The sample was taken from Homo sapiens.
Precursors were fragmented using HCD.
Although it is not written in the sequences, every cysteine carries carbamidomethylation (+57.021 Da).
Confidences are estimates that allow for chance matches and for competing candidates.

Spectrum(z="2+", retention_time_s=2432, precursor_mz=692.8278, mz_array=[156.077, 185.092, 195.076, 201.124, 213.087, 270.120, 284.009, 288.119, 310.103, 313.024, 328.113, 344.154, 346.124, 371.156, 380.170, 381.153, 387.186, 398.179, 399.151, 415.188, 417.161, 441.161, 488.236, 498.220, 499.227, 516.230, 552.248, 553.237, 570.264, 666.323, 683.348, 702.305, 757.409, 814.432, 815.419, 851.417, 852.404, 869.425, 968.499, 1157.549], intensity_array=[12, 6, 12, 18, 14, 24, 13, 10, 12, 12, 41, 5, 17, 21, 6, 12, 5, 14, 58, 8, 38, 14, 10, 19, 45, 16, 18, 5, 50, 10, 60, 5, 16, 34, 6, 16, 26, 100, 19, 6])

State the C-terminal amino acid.
Histidine (H)

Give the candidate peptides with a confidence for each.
{"ETDAVWLATQNH": "99%"}

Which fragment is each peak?
y(1) at 156.077, y(2) at 270.120, y(3) at 398.179, y(4) at 499.227, y(5) at 570.264, y(6) at 683.348, y(7) at 869.425, y(8) at 968.499, b(3) at 346.124, b(4) at 417.161, b(5) at 516.230, b(6) at 702.305, y(3)-H2O at 380.170, y(3)-NH3 at 381.153, y(5)-H2O at 552.248, y(5)-NH3 at 553.237, y(6)-NH3 at 666.323, y(7)-H2O at 851.417, y(7)-NH3 at 852.404, b(2)-H2O at 213.087, b(3)-H2O at 328.113, b(4)-H2O at 399.151, b(5)-H2O at 498.220, a(5) at 488.236, int. TDA at 288.119, int. TQN at 344.154, int. TDAV at 387.186

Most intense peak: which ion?
Peak at m/z 869.425, assigned y(7): the last 7 residues (WLATQNH), charge 1+.

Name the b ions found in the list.
b3, b4, b5 and b6.

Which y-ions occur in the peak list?
y1, y2, y3, y4, y5, y6, y7 and y8.

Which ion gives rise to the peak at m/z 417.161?
For m/z 417.161, the assignment is b(4): the first 4 residues (ETDA), charge 1+.